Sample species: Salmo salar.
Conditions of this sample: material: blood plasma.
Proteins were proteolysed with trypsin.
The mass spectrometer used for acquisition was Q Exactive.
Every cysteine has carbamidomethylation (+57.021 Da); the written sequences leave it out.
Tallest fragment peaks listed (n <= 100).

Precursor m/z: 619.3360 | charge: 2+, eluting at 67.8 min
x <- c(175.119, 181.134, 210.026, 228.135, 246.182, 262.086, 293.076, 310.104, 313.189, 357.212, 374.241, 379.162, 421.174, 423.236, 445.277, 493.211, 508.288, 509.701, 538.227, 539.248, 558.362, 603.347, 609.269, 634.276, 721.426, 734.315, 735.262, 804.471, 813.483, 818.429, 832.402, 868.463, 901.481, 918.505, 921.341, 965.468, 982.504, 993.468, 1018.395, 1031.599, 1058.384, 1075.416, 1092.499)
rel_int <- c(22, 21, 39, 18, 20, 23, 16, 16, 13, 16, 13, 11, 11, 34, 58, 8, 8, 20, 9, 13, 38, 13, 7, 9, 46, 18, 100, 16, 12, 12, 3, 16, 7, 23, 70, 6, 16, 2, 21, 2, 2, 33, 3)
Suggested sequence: AALNM(+15.99)YIAQVK
Probability correct: 0.99
Molecular formula: C55H92N14O16S; Theoretical neutral mass: 1236.6536 Da; Intensity explained: 30%; Bonds covered: 7 of 10; Stretches of unproven order: A1-L3, V10-K11
Annotation:
246.182: y2
374.241: y3
445.277: y4
558.362: y5
721.426: y6
868.463: y7
982.504: y8
357.212: y3-NH3
918.505: y8-CH4SO
313.189: internal-IAQ